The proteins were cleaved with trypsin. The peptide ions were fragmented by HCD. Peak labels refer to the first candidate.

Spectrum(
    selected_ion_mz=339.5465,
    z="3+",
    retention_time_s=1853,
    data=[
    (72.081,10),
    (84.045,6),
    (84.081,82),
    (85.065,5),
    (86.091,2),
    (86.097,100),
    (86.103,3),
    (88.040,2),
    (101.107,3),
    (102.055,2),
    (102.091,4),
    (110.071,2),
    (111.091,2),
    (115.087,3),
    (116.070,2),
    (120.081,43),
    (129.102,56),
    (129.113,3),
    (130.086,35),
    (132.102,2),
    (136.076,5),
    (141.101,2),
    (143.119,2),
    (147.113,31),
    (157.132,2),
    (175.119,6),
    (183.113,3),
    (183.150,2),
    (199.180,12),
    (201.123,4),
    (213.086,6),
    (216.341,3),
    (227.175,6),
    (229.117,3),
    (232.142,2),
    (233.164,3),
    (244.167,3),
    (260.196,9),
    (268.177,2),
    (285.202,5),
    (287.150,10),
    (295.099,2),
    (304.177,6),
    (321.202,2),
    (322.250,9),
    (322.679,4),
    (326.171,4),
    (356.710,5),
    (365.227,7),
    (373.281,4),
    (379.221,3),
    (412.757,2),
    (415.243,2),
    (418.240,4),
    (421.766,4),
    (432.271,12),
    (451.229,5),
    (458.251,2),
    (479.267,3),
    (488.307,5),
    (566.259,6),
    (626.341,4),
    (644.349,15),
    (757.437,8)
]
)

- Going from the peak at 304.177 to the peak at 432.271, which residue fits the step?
  It works out to 128.094, which fits lysine (K) (residue mass 128.095).

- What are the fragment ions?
  84.081 -> K-NH3 immonium, 86.097 -> L/I immonium, 88.040 -> D immonium, 101.107 -> K immonium, 120.081 -> F immonium, 129.102 -> y1-H2O, 129.113 -> R immonium, 130.086 -> y1-NH3, 147.113 -> y1, 199.180 -> int LI-CO, 201.123 -> int DL-CO, 213.086 -> int PD, 227.175 -> int LI, 229.117 -> int DL, 260.196 -> y2, 285.202 -> int RK, 287.150 -> b2-NH3, 304.177 -> b2, 322.679 -> b5^2, 326.171 -> int PDL, 373.281 -> y3, 379.221 -> b6^2, 415.243 -> b3-NH3, 432.271 -> b3, 488.307 -> y4, 626.341 -> b5-H2O, 644.349 -> b5, 757.437 -> b6

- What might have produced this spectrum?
  FRKPDLIK [confident, 99%]